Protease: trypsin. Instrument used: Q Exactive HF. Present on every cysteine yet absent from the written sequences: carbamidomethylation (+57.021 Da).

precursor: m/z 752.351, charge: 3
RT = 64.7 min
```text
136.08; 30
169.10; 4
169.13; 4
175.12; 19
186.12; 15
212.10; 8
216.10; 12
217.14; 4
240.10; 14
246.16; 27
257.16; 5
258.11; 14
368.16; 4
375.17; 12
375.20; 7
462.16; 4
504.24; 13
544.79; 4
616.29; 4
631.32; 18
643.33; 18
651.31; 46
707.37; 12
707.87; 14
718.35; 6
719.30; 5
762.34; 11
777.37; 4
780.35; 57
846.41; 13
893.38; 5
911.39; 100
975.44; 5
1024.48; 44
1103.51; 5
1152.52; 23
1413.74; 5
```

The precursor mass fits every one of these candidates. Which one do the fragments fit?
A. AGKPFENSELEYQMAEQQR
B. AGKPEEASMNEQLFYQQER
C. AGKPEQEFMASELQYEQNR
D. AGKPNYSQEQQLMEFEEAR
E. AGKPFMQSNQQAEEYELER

D, AGKPNYSQEQQLMEFEEAR.

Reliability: high, 99%
Peaks accounted for: 136.08: imm(Y), 169.10: b4-NH3 2+, 175.12: y1, 186.12: int(GK), 212.10: int(PN), 216.10: int(SQ), 240.10: int(QE-H2O), 246.16: y2, 257.16: b3, 258.11: int(QE), 375.17: int(PNY), 375.20: y3, 504.24: y4, 616.29: b11 2+, 631.32: b6, 651.31: y5, 718.35: b7, 719.30: int(PNYSQE), 762.34: y6-H2O, 780.35: y6, 846.41: b8, 893.38: y7-H2O, 911.39: y7, 1024.48: y8, 1103.51: b10, 1152.52: y9